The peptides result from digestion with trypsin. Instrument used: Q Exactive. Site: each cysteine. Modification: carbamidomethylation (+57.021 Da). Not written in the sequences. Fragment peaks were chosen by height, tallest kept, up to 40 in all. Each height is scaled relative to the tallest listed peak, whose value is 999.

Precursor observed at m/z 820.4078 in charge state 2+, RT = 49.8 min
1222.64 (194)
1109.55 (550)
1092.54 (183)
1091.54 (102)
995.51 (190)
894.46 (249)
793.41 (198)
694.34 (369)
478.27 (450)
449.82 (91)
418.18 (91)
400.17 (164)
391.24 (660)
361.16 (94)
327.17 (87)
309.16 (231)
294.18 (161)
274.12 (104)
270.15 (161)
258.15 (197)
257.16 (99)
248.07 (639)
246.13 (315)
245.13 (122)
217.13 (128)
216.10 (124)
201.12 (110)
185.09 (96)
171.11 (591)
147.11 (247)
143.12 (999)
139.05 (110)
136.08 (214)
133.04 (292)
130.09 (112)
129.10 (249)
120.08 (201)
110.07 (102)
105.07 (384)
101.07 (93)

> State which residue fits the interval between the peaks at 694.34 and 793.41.
Subtraction gives 99.07, which matches the residue mass of valine (V) (99.07).

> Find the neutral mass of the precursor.
It is 1638.801 Da, since (m/z − 1.00728) × 2 gives that value.

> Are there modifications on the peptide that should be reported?
The answer is no.

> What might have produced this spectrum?
#1 GISCINTTVSESPFK (very high, 99%)

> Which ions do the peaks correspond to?
y1 at 147.11, y2 at 294.18, y3 at 391.24, y4 at 478.27, y6 at 694.34, y7 at 793.41, y8 at 894.46, y9 at 995.51, y10 at 1109.55, y11 at 1222.64, b2 at 171.11, b3 at 258.15, b4 at 418.18, y1-H2O at 129.10, y1-NH3 at 130.09, y10-H2O at 1091.54, b4-H2O at 400.17, a2 at 143.12, int SP at 185.09, int IS at 201.12, int NT at 216.10, int PF-CO at 217.13, int PF at 245.13, int CI-CO at 246.13, int SC at 248.07, int CI at 274.12, int ISC at 361.16, imm(F) at 120.08, imm(C(cam)) at 133.04